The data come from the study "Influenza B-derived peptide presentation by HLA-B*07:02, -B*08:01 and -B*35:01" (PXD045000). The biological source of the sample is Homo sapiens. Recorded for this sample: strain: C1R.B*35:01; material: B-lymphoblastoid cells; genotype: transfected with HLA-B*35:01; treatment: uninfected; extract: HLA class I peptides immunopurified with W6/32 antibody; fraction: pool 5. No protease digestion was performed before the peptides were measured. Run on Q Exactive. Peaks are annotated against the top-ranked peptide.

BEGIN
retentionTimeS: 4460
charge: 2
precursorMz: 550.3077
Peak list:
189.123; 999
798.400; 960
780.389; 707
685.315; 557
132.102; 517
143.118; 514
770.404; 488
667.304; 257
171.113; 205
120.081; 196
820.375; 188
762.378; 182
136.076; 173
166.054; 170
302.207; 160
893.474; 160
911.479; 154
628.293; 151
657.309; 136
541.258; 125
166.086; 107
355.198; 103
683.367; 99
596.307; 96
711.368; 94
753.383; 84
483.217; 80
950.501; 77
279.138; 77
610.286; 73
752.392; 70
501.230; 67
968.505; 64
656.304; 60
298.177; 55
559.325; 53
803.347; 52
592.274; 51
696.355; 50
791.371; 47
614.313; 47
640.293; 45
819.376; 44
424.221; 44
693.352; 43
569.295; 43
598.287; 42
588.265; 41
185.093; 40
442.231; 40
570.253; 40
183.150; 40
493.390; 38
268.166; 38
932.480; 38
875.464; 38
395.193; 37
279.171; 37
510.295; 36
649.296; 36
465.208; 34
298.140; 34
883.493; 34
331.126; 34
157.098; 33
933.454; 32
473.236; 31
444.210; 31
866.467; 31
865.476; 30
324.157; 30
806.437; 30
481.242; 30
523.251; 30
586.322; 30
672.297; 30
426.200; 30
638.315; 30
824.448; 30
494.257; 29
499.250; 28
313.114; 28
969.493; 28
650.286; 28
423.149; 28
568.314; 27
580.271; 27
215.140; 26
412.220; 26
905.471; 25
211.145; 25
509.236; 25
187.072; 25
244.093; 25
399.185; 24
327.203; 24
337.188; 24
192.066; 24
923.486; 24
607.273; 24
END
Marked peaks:
- 189.123: y2
- 798.400: b9
- 780.389: b9-H2O
- 685.315: b8
- 132.102: y1
- 770.404: a9
- 667.304: b8-H2O
- 171.113: y2-H2O
- 302.207: y3
- 893.474: b10-H2O
- 911.479: b10
- 628.293: b7
- 541.258: int. PLGSGE
- 355.198: b4
- 950.501: b11-H2O
- 610.286: b7-H2O
- 968.505: b11
- 298.177: b3
- 424.221: b5-H2O
- 185.093: b2
- 442.231: b5
- 183.150: int. PL-CO
- 268.166: int. PLG
- 883.493: a10
- 331.126: int. GSGE
- 157.098: a2
- 481.242: b6-H2O
- 499.250: b6
- 412.220: int. PLGSG
- 211.145: int. PL
- 187.072: int. GE
- 244.093: int. GEG
- 327.203: a4
- 337.188: b4-H2O
Candidate: SPLGSGEGLLGL
Est. probability: 99%
Molecular formula: C48H82N12O17
Precursor mass error: +8.0 ppm
Explained intensity: 61%
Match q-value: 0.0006
Protein match: Ribonucleoprotein PTB-binding 1 (RAVER1, Q8IY67)
Residues: 512-523
Organism: Homo sapiens
Precursor neutral mass: 1098.601 Da
Order not fixed by the main ion series: S1-P2